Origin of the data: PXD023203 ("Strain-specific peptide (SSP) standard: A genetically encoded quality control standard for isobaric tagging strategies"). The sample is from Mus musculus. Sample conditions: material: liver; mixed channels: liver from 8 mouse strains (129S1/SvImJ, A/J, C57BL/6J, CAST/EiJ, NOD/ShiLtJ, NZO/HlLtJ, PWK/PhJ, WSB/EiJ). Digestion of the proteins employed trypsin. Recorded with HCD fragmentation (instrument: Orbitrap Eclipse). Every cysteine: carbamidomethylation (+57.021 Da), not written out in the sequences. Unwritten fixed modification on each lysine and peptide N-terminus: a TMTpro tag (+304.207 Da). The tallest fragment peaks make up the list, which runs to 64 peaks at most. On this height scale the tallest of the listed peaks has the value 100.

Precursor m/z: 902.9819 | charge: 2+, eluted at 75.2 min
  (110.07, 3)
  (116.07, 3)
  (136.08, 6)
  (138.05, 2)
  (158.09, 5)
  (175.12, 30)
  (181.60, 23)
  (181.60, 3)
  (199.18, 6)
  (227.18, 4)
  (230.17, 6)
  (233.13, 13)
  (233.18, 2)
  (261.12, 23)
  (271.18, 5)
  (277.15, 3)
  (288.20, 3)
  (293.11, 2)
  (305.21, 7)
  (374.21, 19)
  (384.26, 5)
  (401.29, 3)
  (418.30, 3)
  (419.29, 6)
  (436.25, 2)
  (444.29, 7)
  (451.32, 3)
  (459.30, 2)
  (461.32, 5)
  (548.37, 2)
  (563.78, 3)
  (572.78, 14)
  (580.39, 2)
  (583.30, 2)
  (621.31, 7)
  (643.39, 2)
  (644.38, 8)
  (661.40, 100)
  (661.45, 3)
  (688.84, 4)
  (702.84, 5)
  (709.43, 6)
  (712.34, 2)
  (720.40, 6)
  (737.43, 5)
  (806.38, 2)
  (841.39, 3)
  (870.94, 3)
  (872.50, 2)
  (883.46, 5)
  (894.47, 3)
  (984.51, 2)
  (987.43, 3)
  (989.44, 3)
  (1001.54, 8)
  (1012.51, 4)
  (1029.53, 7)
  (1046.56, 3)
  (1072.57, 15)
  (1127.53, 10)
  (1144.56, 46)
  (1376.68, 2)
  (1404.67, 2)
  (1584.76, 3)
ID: RFEYEDPYLIR
How sure: 99%
Modified residues: only the fixed ones | Molecular formula: C78[13C]7H126N18[15N]2O23 | Precursor error: +0.7 ppm | Share of listed intensity explained: 76% | Cleavages seen: 8 of 10 | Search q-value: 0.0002 | Precursor neutral mass: 1803.949 Da | Residues the ladder does not order: F2-E3, Y4-E5
Fragment ions: 136.08 = Y immonium; 158.09 = y1-NH3; 175.12 = y1; 199.18 = int(LI-CO); 227.18 = int(LI); 233.13 = int(PY-CO); 261.12 = int(PY); 271.18 = y2-NH3; 277.15 = int(YL); 288.20 = y2; 293.11 = int(EY); 305.21 = intact tag; 374.21 = int(PYL); 384.26 = y3-NH3; 401.29 = y3; 461.32 = b1; 563.78 = b6-H2O^2+; 572.78 = b6^2+; 580.39 = a2; 621.31 = b7^2+; 644.38 = y5-NH3; 661.40 = y5; 702.84 = b8^2+; 709.43 = a3; 720.40 = b3-NH3; 737.43 = b3; 883.46 = b4-NH3; 894.47 = precursor-NH3^2+; 1001.54 = a5; 1012.51 = b5-NH3; 1029.53 = b5; 1127.53 = b6-NH3; 1144.56 = b6; 1376.68 = a8; 1404.67 = b8